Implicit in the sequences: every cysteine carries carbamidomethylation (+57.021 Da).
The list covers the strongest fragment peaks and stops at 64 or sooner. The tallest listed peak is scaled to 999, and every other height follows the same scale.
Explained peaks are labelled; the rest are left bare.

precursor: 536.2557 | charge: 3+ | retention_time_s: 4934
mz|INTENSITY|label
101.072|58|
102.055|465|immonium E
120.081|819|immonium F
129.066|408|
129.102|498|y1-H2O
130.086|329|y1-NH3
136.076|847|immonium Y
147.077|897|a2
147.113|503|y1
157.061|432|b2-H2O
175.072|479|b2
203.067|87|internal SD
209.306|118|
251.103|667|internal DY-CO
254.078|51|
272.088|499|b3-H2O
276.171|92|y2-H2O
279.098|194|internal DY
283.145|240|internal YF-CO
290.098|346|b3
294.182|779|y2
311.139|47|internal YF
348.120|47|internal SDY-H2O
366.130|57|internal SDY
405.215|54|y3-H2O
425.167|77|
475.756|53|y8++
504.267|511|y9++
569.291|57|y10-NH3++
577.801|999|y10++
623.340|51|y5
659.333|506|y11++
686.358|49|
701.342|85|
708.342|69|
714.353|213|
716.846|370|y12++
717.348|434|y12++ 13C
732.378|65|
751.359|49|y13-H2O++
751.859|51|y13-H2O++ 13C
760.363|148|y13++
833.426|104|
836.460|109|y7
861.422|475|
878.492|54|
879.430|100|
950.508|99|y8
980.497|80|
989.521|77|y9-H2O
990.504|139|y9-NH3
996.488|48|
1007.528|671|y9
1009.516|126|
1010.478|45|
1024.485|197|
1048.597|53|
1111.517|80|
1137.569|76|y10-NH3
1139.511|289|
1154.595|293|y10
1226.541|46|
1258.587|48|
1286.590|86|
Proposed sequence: SSDYFGNGRVTEFK
Confidence: very strong, 99%
Monoisotopic mass: 1605.7423 Da | Precursor mass error: +1.8 ppm | Matched intensity: 81% | Backbone bonds with an ion: 10 of 13

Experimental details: The sample was sourced from Homo sapiens. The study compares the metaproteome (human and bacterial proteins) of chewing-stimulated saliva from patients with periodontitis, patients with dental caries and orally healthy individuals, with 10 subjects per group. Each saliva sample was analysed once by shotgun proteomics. Experimental condition: material: stimulated saliva; extract: LysC and trypsin digest; method: nano-LC C18 reversed phase, Q Exactive HF, top12 DDA HCD. Protease for the digest: trypsin. Precursor fragmentation: HCD.